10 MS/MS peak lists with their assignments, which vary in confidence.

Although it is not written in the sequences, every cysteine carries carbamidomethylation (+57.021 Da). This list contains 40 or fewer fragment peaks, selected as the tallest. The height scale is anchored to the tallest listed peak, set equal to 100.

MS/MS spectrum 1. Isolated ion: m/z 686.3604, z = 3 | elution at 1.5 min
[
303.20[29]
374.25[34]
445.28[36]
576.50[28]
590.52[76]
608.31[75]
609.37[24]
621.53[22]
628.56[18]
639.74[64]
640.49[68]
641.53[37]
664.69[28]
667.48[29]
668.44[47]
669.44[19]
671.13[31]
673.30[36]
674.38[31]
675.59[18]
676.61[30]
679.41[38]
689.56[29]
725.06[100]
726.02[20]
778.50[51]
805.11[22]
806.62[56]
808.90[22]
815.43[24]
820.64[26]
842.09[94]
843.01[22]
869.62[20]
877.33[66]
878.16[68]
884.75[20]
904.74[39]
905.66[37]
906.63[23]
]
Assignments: none made
Candidates, best first: no confident match

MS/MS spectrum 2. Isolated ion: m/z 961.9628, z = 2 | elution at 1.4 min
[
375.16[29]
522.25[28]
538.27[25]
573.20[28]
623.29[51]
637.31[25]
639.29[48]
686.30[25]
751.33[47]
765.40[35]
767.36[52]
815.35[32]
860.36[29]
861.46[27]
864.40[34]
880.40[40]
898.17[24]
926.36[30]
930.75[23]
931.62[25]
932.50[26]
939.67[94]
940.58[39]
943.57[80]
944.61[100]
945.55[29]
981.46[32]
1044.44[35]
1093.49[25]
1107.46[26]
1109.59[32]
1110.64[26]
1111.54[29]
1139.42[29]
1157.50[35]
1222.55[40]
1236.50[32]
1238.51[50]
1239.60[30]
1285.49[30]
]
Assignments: none made
Candidates, best first: not identified

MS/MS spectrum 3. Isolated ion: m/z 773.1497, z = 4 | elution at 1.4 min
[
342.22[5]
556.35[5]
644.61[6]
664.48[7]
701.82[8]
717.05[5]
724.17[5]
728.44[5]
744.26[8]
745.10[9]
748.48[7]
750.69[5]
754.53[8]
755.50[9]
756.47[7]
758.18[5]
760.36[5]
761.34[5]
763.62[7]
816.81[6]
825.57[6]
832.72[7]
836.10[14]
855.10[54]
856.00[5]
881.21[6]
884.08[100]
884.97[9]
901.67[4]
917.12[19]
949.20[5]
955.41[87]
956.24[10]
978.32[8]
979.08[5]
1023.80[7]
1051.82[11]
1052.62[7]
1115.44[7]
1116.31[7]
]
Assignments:
728.44  y(6)+
1051.82  y(9)+
901.67  y(16)++
1115.44  y(20)++
342.22  b(3)+
745.10  b(7)+
836.10  y(15)-H2O++
748.48  b(14)-H2O++
1052.62  y(9)+ iso1
Candidates, best first:
#1 IIDVSGCDPQTTLLEGKPLADHLLEPTR picked at isotope +1, probability 45%
#2 IIDVSGCDPQ[Deamidated]TTLLEGKPLADHLLEPTR, probability 25%
Deamidation and a 13C precursor both add about 1 Da.

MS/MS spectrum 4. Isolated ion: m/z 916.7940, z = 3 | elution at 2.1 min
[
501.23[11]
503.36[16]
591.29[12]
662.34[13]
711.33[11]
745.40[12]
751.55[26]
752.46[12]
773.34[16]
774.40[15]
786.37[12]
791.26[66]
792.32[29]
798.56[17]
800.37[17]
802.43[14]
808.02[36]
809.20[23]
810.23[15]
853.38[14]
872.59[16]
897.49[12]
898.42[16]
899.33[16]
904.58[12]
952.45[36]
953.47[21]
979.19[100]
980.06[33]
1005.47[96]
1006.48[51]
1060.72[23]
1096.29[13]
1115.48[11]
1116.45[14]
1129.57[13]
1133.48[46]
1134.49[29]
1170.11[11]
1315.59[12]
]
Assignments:
591.29  y(5)+
662.34  y(6)+
1005.47  y(9)+
503.36  y(9)++
1133.48  y(10)+
979.19  y(17)++
1060.72  y(18)++
1096.29  y(19)++
791.26  b(7)+
1129.57  b(10)+
1315.59  b(12)+
751.55  b(13)++
808.02  b(14)++
1115.48  y(10)-H2O+
1116.45  y(10)-NH3+
773.34  b(7)-H2O+
1170.11  b(21)-H2O++
792.32  b(7)+ iso1
1006.48  y(9)+ iso1
1134.49  y(10)+ iso1
Candidates, best first:
#1 ESVLQAYPQIADWLQPVFASLDEK picked at isotope +1, probability 70%
#2 ESVLQAYPQIADWLQ[Deamidated]PVFASLDEK, probability 10%

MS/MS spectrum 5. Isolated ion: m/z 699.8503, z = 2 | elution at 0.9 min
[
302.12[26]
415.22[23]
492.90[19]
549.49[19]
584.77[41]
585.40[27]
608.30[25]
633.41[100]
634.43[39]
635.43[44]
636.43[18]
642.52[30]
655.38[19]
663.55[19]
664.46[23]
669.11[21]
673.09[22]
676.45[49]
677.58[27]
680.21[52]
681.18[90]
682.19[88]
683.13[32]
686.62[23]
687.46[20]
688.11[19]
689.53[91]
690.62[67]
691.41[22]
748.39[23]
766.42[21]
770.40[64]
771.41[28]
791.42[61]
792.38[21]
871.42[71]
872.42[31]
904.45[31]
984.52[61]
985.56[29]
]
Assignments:
633.41  y(5)+
770.40  y(6)+
871.42  y(7)+
984.52  y(8)+
492.90  y(8)++
549.49  y(9)++
584.77  y(10)++
642.52  y(11)++
302.12  b(3)+
415.22  b(4)+
766.42  b(7)+
748.39  b(7)-H2O+
634.43  y(5)+ iso1
771.41  y(6)+ iso1
872.42  y(7)+ iso1
985.56  y(8)+ iso1
Candidates, best first:
#1 DDAILTHPVFN[Deamidated]R, probability 90%
Molecular formula: C62H95N17O20
Bonds covered: 7 of 11

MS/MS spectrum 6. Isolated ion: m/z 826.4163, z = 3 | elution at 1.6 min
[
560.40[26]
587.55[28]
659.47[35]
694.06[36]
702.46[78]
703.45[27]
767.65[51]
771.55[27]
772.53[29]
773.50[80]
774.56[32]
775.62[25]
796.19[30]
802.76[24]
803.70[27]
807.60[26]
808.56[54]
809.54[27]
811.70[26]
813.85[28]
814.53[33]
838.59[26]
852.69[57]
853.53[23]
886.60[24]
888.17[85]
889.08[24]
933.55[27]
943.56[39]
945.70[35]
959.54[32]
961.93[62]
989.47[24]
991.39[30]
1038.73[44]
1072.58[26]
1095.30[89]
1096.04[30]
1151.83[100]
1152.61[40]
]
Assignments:
587.55  y(5)+
702.46  y(6)+
773.50  y(7)+
886.60  y(8)+
943.56  y(9)+
1072.58  y(10)+
772.53  y(15)++
774.56  y(7)+ iso1
Candidates, best first:
#1 HN[Deamidated]ALNAAAAVAVATEEGIADDAILR, probability 20%
#2 HNALN[Deamidated]AAAAVAVATEEGIADDAILR, probability 20%
Localization is not certain.

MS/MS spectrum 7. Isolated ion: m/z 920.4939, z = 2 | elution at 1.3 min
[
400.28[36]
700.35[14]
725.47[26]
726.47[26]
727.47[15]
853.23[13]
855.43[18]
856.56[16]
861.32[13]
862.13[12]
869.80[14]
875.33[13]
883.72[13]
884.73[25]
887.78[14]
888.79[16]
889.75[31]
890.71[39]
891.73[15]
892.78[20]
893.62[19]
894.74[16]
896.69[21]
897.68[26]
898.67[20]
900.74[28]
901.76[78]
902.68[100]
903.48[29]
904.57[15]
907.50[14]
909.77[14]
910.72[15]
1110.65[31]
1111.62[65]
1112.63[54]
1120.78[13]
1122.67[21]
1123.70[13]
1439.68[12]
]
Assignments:
400.28  y(4)+
897.68  y(8)+
884.73  y(16)++
700.35  b(7)+
1439.68  b(13)+
1122.67  y(10)-NH3+
1123.70  y(10)-NH3+ iso1
Candidates, best first:
#1 ADAQRSAEILDRIPAGR picked at isotope +1, probability 35%
#2 AVGEELCP[Oxidation]ALGLTIPVGK, probability 10%
Different peptides fit this precursor.

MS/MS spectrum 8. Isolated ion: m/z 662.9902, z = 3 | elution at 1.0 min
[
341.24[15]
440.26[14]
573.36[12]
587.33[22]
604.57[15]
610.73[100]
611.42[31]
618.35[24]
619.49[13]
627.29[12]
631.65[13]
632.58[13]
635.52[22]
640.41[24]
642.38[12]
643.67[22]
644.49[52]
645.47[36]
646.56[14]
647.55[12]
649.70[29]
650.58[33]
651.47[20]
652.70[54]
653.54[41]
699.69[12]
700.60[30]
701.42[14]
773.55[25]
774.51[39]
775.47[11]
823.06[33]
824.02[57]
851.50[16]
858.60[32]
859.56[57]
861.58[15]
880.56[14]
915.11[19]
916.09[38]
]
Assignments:
635.52  y(5)+
652.70  y(10)++
774.51  y(12)++
824.02  y(13)++
859.56  y(14)++
916.09  y(15)++
611.42  y(15)+++
341.24  b(4)+
440.26  b(5)+
587.33  b(6)+
618.35  y(5)-NH3+
619.49  y(5)-NH3+ iso1
Candidates, best first:
#1 GVLAVM[Oxidation]PDM[Dioxidation]DKFPYTVR, probability 35%

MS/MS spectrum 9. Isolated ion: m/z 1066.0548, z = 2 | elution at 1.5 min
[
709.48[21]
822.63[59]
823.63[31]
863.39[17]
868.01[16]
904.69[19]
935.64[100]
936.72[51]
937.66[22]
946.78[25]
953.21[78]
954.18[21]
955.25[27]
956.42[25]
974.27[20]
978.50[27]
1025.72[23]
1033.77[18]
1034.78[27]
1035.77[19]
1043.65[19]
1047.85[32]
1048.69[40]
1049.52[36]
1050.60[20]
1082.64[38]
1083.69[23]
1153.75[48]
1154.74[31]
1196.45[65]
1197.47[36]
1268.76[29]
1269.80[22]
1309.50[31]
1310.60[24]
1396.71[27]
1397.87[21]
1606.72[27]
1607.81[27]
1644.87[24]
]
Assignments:
863.39  y(7)+
978.50  y(8)+
1196.45  y(10)+
1309.50  y(11)+
1606.72  y(14)+
868.01  y(15)++
953.21  y(17)++
822.63  b(8)+
935.64  b(9)+
1082.64  b(10)+
1153.75  b(11)+
1268.76  b(12)+
1396.71  b(13)+
1644.87  b(15)+
904.69  b(16)++
955.25  b(17)++
823.63  b(8)+ iso1
936.72  b(9)+ iso1
1083.69  b(10)+ iso1
1154.74  b(11)+ iso1
1197.47  y(10)+ iso1
1269.80  b(12)+ iso1
1310.60  y(11)+ iso1
1397.87  b(13)+ iso1
1607.81  y(14)+ iso1
Candidates, best first:
#1 ILGLKPTVIFADQTM[Oxidation]YTGF, probability 99%
Molecular formula: C100H155N21O28S
Bonds covered: 12 of 18
Termini: one end was not made by the enzyme

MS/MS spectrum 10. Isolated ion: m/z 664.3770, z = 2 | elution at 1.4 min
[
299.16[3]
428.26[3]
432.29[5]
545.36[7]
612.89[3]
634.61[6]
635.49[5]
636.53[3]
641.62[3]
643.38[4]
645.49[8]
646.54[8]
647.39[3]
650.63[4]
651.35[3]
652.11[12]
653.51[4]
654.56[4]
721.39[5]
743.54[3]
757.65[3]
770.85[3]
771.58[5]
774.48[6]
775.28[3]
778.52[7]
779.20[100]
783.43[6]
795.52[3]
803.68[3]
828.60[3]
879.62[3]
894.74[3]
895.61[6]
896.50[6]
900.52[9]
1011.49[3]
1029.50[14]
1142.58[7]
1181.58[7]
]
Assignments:
432.29  y(4)+
545.36  y(5)+
771.58  y(7)+
900.52  y(8)+
1029.50  y(9)+
1142.58  y(10)+
428.26  b(4)+
783.43  b(7)+
896.50  b(8)+
1011.49  b(9)+
1181.58  b(11)+
879.62  b(8)-NH3+
Candidates, best first:
#1 NALQ[Deamidated]ELIIDGIK, probability 50%
#2 NALQ[Deamidated]ELILDGIK, probability 50%
The sequence fits with Ile and with Leu.

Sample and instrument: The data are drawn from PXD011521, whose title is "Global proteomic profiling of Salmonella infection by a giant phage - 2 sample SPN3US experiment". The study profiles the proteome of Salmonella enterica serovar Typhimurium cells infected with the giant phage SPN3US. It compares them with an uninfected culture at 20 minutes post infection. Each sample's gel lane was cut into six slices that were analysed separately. The proteins underwent trypsin digestion. The data come from LTQ Orbitrap Velos. Fragment tolerance: 0.5 m/z.